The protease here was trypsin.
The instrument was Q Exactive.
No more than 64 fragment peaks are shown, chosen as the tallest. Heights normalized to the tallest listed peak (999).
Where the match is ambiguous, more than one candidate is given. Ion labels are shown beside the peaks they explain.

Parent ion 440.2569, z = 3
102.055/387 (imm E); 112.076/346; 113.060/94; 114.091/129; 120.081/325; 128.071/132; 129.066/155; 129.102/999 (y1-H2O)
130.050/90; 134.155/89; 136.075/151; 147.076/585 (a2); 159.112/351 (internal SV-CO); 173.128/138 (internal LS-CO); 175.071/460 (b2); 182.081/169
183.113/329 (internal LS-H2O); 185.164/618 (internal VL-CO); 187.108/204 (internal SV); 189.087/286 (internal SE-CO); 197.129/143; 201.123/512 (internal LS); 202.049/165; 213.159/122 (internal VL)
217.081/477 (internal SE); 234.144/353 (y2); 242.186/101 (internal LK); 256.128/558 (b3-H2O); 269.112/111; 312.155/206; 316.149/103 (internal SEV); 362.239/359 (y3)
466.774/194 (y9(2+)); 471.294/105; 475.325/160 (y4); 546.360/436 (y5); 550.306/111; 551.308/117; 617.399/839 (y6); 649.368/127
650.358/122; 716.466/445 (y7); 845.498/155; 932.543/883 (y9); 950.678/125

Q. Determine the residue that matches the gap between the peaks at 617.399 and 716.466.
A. A gap of 99.067 fits valine (V), residue mass 99.068.

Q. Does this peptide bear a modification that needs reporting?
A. No, none to report.

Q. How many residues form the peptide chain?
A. The peptide has 13 residues.

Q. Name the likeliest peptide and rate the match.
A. SSVLSEVAALKSK
Chance of being right: 0.99

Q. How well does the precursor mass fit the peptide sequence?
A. m/z (calc) = 440.2574; error = -1.1 ppm.

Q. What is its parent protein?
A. Probable beta-glucosidase btgE (btgE, Q4WC60, Aspergillus fumigatus), residues 326 to 338.